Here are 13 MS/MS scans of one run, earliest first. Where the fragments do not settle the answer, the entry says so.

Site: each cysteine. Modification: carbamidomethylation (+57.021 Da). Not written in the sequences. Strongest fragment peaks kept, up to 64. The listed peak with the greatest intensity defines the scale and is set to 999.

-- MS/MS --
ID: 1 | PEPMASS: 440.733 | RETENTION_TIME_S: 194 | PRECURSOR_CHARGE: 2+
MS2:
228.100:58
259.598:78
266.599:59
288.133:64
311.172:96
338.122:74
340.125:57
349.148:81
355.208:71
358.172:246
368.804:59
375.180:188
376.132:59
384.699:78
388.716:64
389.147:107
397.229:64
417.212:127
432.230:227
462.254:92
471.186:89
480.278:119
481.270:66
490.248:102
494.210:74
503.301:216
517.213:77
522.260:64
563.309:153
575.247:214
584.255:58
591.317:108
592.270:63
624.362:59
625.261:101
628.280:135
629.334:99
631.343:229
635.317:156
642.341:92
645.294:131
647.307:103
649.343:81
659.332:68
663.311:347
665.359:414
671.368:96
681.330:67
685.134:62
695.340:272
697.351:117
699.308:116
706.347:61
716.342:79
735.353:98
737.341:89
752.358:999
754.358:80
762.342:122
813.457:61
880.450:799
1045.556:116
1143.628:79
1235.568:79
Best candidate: KGGDFSAAK
Est. probability: 80%
Interpreted peaks: 358.17 = b4; 575.25 = b6-NH3; 592.27 = b6; 635.32 = a7; 645.29 = b7-H2O; 663.31 = b7; 695.34 = y7; 716.34 = b8-H2O; 752.36 = y8; 880.45 = prec

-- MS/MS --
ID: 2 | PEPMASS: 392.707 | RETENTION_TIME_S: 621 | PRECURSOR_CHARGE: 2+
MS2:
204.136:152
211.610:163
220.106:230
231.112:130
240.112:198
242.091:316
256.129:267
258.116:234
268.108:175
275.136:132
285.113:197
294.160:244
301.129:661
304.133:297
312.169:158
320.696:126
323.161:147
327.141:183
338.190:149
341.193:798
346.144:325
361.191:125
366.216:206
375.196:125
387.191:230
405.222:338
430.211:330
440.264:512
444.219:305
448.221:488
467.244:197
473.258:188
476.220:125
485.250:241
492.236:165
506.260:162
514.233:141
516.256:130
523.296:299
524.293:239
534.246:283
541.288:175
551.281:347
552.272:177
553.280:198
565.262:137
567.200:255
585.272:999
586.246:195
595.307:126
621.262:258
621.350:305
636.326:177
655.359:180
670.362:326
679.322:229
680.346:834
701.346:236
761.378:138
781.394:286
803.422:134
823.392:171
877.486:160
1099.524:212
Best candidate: unidentified

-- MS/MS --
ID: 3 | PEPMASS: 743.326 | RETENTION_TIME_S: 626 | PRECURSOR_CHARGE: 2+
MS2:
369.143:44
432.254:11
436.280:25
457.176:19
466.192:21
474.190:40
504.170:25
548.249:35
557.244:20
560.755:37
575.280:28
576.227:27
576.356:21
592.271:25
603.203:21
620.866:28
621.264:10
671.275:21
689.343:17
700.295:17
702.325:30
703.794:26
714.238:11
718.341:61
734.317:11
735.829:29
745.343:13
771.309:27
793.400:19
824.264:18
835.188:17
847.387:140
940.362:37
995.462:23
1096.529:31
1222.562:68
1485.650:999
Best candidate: not identified

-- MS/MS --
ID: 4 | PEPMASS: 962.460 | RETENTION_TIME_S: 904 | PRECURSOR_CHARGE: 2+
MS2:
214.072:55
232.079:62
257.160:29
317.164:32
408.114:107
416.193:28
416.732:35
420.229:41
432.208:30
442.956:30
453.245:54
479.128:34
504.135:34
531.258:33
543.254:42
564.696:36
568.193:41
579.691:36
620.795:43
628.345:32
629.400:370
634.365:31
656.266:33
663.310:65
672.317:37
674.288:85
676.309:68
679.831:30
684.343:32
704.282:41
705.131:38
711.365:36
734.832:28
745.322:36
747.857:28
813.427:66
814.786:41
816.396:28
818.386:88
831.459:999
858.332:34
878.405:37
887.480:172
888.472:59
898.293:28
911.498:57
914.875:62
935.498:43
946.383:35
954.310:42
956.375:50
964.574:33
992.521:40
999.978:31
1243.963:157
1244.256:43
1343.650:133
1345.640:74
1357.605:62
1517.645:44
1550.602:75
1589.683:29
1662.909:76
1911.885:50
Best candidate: unidentified

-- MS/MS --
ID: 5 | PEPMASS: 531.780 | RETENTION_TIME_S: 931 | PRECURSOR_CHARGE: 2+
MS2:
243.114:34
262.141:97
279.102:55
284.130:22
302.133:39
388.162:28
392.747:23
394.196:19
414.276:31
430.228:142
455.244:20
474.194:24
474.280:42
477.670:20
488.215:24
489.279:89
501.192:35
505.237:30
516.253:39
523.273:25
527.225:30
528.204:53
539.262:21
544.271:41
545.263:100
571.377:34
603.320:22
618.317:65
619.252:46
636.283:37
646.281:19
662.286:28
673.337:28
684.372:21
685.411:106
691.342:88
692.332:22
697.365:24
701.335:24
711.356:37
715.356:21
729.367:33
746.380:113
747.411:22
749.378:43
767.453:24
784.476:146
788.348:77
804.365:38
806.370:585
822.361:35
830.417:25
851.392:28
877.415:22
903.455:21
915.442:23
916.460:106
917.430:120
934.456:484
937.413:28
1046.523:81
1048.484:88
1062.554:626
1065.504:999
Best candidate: DYVDRPAVK
Est. probability: 60%
Interpreted peaks: 279.10 = b2; 392.75 = y7++; 414.28 = y4; 474.28 = y8++; 523.27 = prec-NH3++; 685.41 = y6; 767.45 = y7-NH3; 784.48 = y7; 916.46 = b8

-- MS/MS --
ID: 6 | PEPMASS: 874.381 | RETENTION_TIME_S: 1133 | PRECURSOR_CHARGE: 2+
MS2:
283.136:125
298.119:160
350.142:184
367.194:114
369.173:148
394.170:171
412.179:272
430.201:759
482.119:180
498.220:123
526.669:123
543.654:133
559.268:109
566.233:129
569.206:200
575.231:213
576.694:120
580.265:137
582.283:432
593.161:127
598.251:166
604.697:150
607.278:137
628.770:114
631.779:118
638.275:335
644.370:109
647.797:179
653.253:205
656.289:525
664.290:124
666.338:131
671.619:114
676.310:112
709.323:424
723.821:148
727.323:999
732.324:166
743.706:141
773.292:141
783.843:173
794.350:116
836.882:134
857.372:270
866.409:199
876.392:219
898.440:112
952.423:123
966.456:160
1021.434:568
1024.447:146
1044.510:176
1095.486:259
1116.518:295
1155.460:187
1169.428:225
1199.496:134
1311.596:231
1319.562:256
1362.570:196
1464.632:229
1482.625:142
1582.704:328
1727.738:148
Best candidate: not identified

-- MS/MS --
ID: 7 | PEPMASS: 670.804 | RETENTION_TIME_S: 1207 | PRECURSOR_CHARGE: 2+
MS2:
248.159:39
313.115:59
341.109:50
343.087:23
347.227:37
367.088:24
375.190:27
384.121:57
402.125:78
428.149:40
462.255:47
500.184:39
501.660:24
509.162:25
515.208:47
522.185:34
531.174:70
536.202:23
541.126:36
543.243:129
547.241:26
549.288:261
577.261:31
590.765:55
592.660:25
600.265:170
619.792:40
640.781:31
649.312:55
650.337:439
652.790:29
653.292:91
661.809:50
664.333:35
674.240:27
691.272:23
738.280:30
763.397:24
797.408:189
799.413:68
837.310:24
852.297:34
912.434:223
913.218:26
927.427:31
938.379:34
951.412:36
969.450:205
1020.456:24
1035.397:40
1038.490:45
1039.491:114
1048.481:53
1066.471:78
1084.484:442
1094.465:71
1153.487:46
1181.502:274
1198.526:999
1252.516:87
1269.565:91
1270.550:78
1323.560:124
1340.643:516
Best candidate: no peptide assigned

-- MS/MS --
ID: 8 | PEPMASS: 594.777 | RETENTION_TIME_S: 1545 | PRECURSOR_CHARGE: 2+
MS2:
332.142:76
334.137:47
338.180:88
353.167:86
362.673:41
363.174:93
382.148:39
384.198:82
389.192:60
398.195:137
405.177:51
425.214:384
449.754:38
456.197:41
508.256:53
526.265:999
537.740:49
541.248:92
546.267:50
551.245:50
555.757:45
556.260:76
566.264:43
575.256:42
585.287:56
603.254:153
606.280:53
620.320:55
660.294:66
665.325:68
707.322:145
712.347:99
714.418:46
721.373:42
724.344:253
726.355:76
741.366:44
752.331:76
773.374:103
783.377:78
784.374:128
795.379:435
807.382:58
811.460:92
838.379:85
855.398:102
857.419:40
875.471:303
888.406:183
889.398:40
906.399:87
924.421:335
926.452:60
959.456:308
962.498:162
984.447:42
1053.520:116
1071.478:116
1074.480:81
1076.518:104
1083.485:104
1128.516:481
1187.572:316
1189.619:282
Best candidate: not identified

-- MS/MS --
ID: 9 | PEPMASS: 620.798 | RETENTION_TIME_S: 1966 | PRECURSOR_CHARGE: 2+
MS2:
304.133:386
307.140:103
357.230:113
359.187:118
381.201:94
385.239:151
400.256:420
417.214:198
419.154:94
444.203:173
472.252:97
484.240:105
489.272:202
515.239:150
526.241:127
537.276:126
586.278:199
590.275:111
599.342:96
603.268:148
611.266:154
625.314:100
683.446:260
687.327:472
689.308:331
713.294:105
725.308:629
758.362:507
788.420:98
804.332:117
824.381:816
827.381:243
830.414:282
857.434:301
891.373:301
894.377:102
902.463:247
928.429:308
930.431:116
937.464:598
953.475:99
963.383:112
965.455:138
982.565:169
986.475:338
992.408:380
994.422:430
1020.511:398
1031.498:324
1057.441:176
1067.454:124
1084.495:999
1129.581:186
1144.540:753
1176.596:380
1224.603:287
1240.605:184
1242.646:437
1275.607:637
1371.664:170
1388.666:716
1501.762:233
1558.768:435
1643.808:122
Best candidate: unidentified
Part of the spectrum fits: AETGLLMGTEVATAAHCK [z=3] - 444.20 = y3; 515.24 = y4; 586.28 = y5; 687.33 = y6; 758.36 = y7; 857.43 = y8; 986.48 = y9; 1144.54 = y11; 1388.67 = y13; 1558.77 = y15

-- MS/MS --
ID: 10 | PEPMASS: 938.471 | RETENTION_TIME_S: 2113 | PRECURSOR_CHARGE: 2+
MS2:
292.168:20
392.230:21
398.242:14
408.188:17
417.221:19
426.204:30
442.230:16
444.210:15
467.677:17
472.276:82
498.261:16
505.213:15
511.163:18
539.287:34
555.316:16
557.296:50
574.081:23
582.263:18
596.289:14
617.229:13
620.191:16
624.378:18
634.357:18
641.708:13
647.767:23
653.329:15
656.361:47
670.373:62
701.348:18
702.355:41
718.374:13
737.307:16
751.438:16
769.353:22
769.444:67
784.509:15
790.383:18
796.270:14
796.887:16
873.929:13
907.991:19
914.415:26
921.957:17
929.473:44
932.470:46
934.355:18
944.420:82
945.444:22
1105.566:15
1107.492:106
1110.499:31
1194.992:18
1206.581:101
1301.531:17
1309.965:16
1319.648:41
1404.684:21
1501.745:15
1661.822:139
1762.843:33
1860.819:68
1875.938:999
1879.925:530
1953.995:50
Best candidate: no confident match

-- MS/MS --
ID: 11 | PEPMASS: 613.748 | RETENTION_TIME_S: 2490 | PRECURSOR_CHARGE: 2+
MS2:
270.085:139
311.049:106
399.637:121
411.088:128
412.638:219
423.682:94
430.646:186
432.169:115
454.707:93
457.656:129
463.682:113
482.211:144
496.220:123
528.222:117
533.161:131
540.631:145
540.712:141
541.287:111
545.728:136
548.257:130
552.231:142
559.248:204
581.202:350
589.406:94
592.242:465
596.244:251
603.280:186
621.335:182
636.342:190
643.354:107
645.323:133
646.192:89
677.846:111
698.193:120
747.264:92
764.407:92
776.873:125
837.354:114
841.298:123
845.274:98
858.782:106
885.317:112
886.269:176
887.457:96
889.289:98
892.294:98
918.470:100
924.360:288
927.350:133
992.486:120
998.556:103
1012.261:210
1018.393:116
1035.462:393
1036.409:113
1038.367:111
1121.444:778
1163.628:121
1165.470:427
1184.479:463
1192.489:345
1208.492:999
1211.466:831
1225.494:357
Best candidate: unassigned

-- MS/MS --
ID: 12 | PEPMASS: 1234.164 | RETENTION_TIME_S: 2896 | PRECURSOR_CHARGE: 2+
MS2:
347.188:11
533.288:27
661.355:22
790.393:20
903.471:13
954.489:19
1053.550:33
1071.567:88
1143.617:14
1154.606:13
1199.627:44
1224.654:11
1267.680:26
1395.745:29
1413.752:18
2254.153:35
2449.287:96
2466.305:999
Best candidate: unassigned
Part of the spectrum fits: VLLLDDNGNVTLGAPAIEGASVEAK [z=2] - 661.36 = y7; 790.39 = y8; 954.49 = b9; 1071.57 = y11; 1154.61 = b11; 1199.63 = y13; 1395.75 = b14; 1413.75 = y15; 2254.15 = y23

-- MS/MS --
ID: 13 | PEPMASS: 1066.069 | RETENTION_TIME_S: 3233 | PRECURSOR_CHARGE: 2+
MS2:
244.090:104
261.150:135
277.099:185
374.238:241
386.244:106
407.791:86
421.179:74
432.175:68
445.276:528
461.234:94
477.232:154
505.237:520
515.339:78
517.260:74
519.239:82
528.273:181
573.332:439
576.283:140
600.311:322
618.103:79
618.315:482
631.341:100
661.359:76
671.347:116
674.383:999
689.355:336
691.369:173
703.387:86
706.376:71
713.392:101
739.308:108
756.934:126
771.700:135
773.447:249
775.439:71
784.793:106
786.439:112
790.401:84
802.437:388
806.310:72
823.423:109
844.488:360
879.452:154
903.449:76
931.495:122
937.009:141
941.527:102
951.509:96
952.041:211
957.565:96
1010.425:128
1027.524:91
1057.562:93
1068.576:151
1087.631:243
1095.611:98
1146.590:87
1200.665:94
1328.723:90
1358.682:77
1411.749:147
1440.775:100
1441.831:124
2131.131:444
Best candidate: no confident match

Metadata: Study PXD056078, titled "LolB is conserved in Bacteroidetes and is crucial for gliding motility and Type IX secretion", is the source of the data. This one is from Flavobacterium johnsoniae. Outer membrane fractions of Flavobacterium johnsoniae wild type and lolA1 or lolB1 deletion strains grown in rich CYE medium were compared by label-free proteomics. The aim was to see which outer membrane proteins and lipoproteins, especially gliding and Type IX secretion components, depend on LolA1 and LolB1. Peptides were generated by digestion with trypsin. Acquisition was done on timsTOF Pro.